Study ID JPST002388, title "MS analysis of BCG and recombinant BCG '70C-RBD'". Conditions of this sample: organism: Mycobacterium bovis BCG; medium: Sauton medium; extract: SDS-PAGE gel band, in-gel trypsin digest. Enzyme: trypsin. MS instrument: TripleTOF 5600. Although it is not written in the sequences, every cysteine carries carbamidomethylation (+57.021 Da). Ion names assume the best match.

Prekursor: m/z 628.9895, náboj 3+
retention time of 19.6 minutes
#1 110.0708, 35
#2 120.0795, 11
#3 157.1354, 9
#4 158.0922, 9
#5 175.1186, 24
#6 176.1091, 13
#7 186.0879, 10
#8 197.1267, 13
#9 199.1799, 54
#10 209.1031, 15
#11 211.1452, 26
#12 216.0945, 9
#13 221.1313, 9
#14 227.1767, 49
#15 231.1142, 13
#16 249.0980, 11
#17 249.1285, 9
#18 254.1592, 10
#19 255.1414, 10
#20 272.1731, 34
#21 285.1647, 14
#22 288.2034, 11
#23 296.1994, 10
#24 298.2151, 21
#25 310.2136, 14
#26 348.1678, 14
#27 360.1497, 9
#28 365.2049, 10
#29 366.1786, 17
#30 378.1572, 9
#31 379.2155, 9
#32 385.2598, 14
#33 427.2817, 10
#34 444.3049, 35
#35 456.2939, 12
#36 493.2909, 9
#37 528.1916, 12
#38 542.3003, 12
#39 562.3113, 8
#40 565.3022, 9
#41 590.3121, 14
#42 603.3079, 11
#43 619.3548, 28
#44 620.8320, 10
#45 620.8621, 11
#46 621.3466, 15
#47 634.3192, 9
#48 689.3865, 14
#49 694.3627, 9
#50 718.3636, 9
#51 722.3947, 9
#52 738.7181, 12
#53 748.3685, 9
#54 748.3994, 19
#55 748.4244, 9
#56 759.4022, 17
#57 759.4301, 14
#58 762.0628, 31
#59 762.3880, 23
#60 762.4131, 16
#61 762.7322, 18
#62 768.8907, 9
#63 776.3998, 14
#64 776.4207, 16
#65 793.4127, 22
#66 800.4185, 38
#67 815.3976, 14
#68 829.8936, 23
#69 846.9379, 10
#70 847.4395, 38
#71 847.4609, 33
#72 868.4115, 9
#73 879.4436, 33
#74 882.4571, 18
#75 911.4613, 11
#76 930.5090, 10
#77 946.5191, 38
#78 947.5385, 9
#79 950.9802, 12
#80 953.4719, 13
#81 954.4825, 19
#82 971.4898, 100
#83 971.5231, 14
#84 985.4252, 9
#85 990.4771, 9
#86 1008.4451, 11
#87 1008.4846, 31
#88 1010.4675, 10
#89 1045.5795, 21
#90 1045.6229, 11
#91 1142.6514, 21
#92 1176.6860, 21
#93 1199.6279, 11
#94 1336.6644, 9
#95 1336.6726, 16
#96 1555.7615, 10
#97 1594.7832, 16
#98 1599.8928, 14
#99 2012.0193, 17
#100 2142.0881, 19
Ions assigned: y1 +R (175.1186), y2 +L (288.2034), y8 (868.4115), y10 +AA (1010.4675), y15^2+ (829.8936), b2 +LL (227.1767), b8 (946.5191), b12 (1336.6726), y1-NH3 (158.0922), y6-CH4SO (542.3003), y15-CH4SO (1594.7832), a2 (199.1799), Imm-H (110.0708), Imm-F (120.0795)
Interpretation: LLLNFHHAAFDGM[+15.9949]GGLR
Probability correct: 90%
Competing matches: none found
Calculated mass: 1883.9465 Da
Precursor error: +0.1 ppm
Intensity explained: 19%
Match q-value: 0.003
Neutral mass: 1883.947 Da
Likely co-fragmented peptide: FTEMEYAIPR, 2+, precursor 628.80. Ions: y2 (272.1731), y4 (456.2939), y5 (619.3548), y6 (748.3994), b8 (985.4252), y8 (1008.4846)